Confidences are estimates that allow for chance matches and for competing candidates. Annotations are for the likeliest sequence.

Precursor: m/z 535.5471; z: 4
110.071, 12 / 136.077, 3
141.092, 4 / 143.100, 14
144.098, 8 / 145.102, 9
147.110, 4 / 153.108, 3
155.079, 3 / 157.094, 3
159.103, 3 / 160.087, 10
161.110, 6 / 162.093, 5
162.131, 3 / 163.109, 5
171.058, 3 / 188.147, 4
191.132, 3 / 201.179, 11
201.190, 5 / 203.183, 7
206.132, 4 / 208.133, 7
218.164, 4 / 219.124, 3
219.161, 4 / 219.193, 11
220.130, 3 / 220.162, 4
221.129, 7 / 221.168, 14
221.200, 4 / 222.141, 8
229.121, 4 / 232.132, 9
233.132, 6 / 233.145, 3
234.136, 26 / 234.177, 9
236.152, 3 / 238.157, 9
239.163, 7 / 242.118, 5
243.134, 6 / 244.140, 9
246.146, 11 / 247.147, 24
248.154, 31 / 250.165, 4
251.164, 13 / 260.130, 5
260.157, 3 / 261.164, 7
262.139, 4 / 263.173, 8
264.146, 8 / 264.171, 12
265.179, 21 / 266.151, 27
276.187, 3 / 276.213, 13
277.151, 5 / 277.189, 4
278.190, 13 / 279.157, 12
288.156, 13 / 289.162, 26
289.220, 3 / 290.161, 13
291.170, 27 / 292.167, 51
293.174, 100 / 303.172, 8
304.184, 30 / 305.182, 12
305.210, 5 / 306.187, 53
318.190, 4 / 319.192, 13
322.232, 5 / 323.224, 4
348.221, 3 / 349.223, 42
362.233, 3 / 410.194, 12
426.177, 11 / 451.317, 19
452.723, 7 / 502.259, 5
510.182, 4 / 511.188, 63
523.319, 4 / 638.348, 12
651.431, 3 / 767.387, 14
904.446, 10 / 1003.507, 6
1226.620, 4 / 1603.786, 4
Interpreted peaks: 110.071 is H immonium; 305.210 is intact tag; 451.317 is y1; 452.723 is b5^2; 502.259 is b6^2; 523.319 is b2; 638.348 is b3; 651.431 is y3; 767.387 is b4; 904.446 is b5; 1003.507 is b6; 1226.620 is b9-18
Best match: [+304.2054]-FADEHVPGSPFTVK[+304.2054]
Certainty: 90%
Runners-up: none close
Modifications: an iTRAQ 8-plex tag on the N-terminus and an iTRAQ 8-plex tag on K14; Elemental formula: C85[13C]14H151N23[15N]2O27; Calculated mass: 2138.1622 Da; Mass error: -1.3 ppm; Explained intensity: 9%; Backbone bonds with an ion: 7 of 13; Protein match: Filamin-B (Flnb, Q80X90); Protein positions: 2075-2088; Taxon: Mus musculus; Neutral mass: 2138.159 Da; Order not fixed by the main ion series: F1-A2, P7-F11, T12-V13

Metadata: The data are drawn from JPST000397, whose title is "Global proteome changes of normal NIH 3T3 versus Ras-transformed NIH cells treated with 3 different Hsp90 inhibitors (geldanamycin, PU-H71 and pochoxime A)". Taxon: Mus musculus. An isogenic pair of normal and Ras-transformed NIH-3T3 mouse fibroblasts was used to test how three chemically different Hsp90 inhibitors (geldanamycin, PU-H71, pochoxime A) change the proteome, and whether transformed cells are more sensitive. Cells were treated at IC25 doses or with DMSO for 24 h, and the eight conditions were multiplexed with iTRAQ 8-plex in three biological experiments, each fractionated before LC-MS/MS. The peptides result from digestion with trypsin. MS instrument: TripleTOF 5600.